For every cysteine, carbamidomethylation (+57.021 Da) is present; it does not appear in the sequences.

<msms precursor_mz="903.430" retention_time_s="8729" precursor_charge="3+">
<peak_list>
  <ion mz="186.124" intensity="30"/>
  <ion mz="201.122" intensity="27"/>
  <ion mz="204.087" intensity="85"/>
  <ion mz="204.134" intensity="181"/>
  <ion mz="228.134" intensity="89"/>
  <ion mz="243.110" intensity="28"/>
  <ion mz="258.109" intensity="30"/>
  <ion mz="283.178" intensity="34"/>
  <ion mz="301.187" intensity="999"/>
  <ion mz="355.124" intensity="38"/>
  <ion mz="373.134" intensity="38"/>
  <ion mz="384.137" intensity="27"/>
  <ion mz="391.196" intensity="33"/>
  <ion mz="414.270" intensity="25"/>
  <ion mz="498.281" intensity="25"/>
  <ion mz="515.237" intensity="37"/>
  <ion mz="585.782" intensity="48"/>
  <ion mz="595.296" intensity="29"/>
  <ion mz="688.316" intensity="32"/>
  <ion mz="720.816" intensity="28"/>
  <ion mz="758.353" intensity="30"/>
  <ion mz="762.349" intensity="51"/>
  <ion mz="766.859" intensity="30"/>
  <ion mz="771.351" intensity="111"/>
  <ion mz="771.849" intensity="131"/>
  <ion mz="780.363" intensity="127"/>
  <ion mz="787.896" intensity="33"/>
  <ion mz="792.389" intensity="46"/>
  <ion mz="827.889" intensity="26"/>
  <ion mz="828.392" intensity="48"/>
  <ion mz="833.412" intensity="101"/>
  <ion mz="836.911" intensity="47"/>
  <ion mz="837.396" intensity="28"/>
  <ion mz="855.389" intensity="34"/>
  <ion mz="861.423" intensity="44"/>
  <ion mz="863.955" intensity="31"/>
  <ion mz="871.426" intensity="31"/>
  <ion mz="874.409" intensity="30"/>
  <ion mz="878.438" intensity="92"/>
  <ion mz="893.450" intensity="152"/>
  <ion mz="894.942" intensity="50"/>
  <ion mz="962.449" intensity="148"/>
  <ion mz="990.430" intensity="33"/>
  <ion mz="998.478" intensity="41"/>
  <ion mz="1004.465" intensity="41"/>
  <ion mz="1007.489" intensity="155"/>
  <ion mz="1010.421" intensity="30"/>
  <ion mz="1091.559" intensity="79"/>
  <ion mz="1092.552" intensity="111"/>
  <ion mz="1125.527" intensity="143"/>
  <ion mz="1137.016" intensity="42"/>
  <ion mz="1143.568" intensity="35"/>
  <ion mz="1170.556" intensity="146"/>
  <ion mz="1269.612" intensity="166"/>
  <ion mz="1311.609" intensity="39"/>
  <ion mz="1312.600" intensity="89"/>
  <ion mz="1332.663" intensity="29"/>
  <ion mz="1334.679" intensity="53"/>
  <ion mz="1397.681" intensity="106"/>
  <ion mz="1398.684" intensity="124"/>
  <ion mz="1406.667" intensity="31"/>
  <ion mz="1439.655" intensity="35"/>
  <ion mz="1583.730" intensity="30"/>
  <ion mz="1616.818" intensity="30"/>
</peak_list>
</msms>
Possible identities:
1. GEIGGHTQINYVQWYECGTTIPGK, probability 99%
Modified residues: only the fixed ones; Calculated monoisotopic mass: 2707.2701 Da; Explained intensity: 62%; Bonds covered: 12 of 23; Protein's organism: Homo sapiens; Neutral mass: 2707.268 Da
Assigned peaks: 204.134 is y2, 301.187 is y3, 414.270 is y4, 833.412 is y8, 962.449 is y9, 1125.527 is y10, 1311.609 is y11, 1439.655 is y12, 780.363 is b8, 893.450 is b9, 1007.489 is b10, 1170.556 is b11, 585.782 is b11++, 1269.612 is b12, 1397.681 is b13, 1583.730 is b14, 792.389 is b14++, 186.124 is y2-H2O, 283.178 is y3-H2O, 762.349 is b8-H2O, 228.134 is int IN, 391.196 is int INY, 1398.684 is b13 isotope

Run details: Material from Homo sapiens was analysed. Sample conditions: material: saphenous vein tissue; clinical group: normal saphenous vein; extract: 4 M guanidine hydrochloride extract. Ion dissociation was performed by HCD.